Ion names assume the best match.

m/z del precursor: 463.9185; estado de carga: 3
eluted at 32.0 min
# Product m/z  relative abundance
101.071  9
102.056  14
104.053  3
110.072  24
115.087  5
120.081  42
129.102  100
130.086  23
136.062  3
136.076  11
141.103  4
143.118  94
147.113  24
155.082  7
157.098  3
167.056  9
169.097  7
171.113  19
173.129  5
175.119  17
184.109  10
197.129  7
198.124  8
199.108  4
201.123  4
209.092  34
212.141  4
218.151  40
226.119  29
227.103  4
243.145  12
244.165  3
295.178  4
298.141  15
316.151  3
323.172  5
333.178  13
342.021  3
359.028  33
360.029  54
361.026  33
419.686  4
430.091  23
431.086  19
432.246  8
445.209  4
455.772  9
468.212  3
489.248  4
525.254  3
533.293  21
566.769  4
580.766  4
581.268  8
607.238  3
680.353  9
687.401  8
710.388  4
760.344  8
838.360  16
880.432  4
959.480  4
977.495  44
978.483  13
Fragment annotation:
102.056: immonium E
120.081: immonium F
129.102: y1-H2O
130.086: y1-NH3
143.118: a2
147.113: y1
171.113: b2
198.124: b4-H2O(2+)
201.123: y2-NH3
218.151: y2
298.141: internal PAE
316.151: y3-NH3
333.178: y3
432.246: y4
445.209: internal PAEF
489.248: y9(2+)
533.293: y5
680.353: y6
710.388: b7
880.432: y8
959.480: y9-H2O
977.495: y9
Likeliest peptide: AVNKPAEFTVDAK, firm
Mods: none
Calculated mass: 1388.7300 Da
Mass error: +2.7 ppm
Matched intensity: 51%
Order not shown by the fragments: A1-V2, N3-K4, A6-E7

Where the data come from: Organism(s): Homo sapiens. Recorded for this sample: material: saphenous vein tissue; clinical group: normal saphenous vein; extract: 4 M guanidine hydrochloride extract. Fragmentation mode: HCD.